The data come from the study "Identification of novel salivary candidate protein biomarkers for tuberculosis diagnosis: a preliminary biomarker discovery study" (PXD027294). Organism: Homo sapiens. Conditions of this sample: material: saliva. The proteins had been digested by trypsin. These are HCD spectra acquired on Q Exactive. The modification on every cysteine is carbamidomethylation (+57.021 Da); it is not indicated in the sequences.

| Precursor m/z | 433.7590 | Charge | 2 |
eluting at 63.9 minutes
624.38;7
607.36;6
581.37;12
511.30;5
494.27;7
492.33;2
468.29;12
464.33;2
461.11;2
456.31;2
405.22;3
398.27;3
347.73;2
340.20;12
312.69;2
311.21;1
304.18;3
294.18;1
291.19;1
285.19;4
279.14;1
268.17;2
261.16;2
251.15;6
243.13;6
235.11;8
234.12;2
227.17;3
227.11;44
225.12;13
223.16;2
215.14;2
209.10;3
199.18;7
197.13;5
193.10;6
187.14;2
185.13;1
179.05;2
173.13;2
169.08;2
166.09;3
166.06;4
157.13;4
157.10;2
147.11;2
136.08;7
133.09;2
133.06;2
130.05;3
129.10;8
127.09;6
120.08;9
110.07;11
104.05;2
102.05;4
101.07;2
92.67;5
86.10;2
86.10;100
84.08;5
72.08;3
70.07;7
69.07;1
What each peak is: y1 = 147.11, y4 = 511.30, y5 = 624.38, y5++ = 312.69, b2 = 243.13, y1-H2O = 129.10, y4-NH3 = 494.27, y5-NH3 = 607.36, y5-NH3++ = 304.18, b2-H2O = 225.12, a1 = 102.05, a2 = 215.14, internal LL-CO = 199.18, internal LL = 227.17, immonium V = 72.08, immonium K-NH3 = 84.08, immonium L/I = 86.10, immonium Q = 101.07, immonium H = 110.07
Suggested sequence: ELLQHVK (75%)
Precursor neutral mass: 865.503 Da